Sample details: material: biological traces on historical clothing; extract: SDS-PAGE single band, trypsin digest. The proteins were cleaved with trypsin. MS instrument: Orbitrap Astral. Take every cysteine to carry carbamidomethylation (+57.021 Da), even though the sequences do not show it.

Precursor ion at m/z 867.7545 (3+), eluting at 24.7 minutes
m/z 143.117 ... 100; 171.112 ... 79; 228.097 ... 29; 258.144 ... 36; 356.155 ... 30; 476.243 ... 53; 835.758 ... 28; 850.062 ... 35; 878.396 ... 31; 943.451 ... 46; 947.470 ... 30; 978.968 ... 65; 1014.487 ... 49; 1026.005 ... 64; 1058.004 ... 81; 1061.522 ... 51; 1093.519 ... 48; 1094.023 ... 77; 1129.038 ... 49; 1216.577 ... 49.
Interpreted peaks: 143.117 (a2), 171.112 (b2), 258.144 (b3), 476.243 (y5), 943.451 (y17++), 978.968 (y18++), 1014.487 (y19++), 1026.005 (y20-CH4SO++), 1058.004 (y20++), 1061.522 (y21-CH4SO++), 1093.519 (y21++), 1094.023 (y21++ iso1), 1129.038 (y22++)
Peptide candidates: {"GLSSAASAANAAIDHM(ox)RDWALGTNGK": "90%"}
Mods: oxidation on M16
Elemental formula: C108H173N35O38S
Calculated monoisotopic mass: 2600.2401 Da
Error: +0.6 ppm
Bonds covered: 9 of 25
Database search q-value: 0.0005
Precursor neutral mass: 2600.242 Da
Residues whose order the peaks leave open: G1-L2, N10-L21, G22-K26